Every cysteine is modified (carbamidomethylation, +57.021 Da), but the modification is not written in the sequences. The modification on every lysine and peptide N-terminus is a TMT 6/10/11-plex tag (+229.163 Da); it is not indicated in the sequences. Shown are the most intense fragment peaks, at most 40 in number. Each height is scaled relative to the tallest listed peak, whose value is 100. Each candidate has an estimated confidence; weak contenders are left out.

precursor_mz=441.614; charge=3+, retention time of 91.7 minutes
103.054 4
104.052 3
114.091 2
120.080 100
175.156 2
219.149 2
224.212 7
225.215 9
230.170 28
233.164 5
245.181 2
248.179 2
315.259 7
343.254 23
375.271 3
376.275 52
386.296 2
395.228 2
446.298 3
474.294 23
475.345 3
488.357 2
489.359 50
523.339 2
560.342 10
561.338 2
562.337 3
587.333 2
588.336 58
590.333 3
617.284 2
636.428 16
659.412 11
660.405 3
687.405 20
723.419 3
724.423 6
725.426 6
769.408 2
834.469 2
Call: LMNVFLK
How sure: probable, 95%
Modifications: only the fixed ones
Molecular formula: C57[13C]8H109N11[15N]2O13S
Matched intensity: 84%
Bonds covered: 6 of 6
Protein match: Complement C3 (C3, Q2UVX4)
Position in protein: 789-795
Organism: Bos taurus
Precursor neutral mass: 1321.820 Da
Fragment ions:
103.054 4 unknown
104.052 3 immonium M
114.091 2 unknown
120.080 100 immonium F
175.156 2 unknown
219.149 2 unknown
224.212 7 unknown
225.215 9 unknown
230.170 28 intact tag
233.164 5 unknown
245.181 2 y2 2+
248.179 2 unknown
315.259 7 a1
343.254 23 b1
375.271 3 unknown
376.275 52 y1
386.296 2 unknown
395.228 2 unknown
446.298 3 a2
474.294 23 b2
475.345 3 unknown
488.357 2 unknown
489.359 50 y2
523.339 2 unknown
560.342 10 a3
561.338 2 unknown
562.337 3 unknown
587.333 2 unknown
588.336 58 b3
590.333 3 unknown
617.284 2 unknown
636.428 16 y3
659.412 11 a4
660.405 3 unknown
687.405 20 b4
723.419 3 unknown
724.423 6 unknown
725.426 6 unknown
769.408 2 unknown
834.469 2 b5

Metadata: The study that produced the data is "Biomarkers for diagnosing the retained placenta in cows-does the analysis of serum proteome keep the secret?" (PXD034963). The sample originates from Bos taurus. Conditions of this sample: material: serum; time: 12-24 h after calving; mixed groups: retained placenta and physiologic puerperium samples plus pooled internal standard. Protease: trypsin. Mass spectrometer used: Q Exactive.